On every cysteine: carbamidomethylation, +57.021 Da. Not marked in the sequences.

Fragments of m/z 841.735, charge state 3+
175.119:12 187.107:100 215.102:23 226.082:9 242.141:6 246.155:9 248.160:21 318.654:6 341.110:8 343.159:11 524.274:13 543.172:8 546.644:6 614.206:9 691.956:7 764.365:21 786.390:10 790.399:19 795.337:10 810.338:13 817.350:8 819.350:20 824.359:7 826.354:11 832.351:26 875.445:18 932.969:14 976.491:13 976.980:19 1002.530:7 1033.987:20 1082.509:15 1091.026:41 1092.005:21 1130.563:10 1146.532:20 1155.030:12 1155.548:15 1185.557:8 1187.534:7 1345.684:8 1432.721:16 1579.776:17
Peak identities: 248.16 is y2, 524.27 is y4, 786.39 is y6, 1130.56 is y9, 1345.68 is y11, 1432.72 is y12, 1579.78 is y13, 790.40 is y13^2+, 875.45 is y15^2+, 932.97 is y16^2+, 976.49 is y17^2+, 1033.99 is y18^2+, 1091.03 is y19^2+, 1155.03 is y20^2+, 215.10 is b2, 343.16 is b3, 1082.51 is y19-NH3^2+, 1146.53 is y20-NH3^2+, 187.11 is a2
Top hit: DVQNDSDAVFSSKESKYVFETK
Match confidence: confident, 99%
Calculated monoisotopic mass: 2522.1813 Da
Intensity explained: 59%
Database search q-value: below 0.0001
From protein: Lipoprotein (BATR1942_21055, A0ABM5M4P2)
Residues: 127-148
Stretches of unproven order: D1-V2, A8-V9, S12-K13, E14-K16, Y17-V18, F19-E20, T21-K22

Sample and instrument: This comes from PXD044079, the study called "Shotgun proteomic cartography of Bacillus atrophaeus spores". Origin (species): Bacillus atrophaeus ATCC 9372. Shotgun proteomics was used to catalogue the proteome of Bacillus atrophaeus spores, a biological indicator used to test decontamination procedures. Four spore protein samples were analysed. Experimental condition: strain: ATCC 9372; material: spores; extract: SDS-PAGE single band, trypsin digest. The digesting enzyme was trypsin. MS instrument: Q Exactive HF.